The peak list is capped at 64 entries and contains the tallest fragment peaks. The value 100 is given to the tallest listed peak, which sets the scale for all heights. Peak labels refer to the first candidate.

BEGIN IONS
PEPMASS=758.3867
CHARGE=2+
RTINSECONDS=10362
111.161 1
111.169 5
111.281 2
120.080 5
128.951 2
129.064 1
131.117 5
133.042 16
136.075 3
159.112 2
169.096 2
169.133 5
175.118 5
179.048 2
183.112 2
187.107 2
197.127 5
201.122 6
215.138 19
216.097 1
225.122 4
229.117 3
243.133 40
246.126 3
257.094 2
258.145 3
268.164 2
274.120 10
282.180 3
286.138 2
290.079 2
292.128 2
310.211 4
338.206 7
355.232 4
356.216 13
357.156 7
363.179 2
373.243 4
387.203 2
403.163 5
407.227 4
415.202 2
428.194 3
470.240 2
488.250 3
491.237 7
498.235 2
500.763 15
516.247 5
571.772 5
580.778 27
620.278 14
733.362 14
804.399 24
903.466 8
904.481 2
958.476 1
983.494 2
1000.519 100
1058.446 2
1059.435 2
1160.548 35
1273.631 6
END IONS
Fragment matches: 133.04 imm(C(cam)); 169.13 int PV-CO; 175.12 y(1)+; 197.13 int PV; 215.14 a(2)+; 225.12 b(2)-H2O+; 243.13 b(2)+; 246.13 int IC[Carbamidomethyl]-CO; 268.16 int PVA; 274.12 int IC[Carbamidomethyl]; 338.21 b(3)-H2O+; 356.22 b(3)+; 357.16 int C[Carbamidomethyl]PV; 363.18 y(3)+; 387.20 int LIC[Carbamidomethyl]; 428.19 int C[Carbamidomethyl]PVA; 470.24 int IC[Carbamidomethyl]PV; 488.25 a(4)+; 491.24 y(4)+; 498.24 b(4)-H2O+; 500.76 y(9)++; 516.25 b(4)+; 571.77 y(10)-H2O++; 580.78 y(10)++; 620.28 y(5)+; 733.36 y(6)+; 804.40 y(7)+; 903.47 y(8)+; 983.49 y(9)-NH3+; 1000.52 y(9)+; 1160.55 y(10)+; 1273.63 y(11)+
Match: ELIC[Carbamidomethyl]PVAIEQGMR, high, 99%
Modified residues: carbamidomethylation on C4
Theoretical neutral mass: 1514.7585 Da
Error: +0.2 ppm
Matched intensity: 82%
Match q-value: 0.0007
Neutral mass: 1514.759 Da
Specificity: one end was not made by the enzyme

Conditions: Cleavage enzyme: trypsin. Fragmentation by HCD; spectra measured on Q Exactive.